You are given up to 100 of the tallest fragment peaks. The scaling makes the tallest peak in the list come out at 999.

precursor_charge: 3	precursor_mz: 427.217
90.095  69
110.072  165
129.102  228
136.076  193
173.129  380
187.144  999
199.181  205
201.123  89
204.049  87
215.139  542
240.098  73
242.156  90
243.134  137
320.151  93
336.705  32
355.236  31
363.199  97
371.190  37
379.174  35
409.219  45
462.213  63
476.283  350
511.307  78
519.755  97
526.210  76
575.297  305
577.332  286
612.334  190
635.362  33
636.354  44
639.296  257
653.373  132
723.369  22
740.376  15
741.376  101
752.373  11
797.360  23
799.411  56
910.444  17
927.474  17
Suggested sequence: none found

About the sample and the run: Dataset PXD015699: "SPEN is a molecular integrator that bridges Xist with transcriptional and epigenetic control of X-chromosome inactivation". The sample was obtained from Mus musculus. Sample conditions: material: nuclear extract; extract: GFP-trap immunoprecipitate. Peptides were produced with trypsin as the protease. Data were collected with HCD fragmentation on Q Exactive HF-X.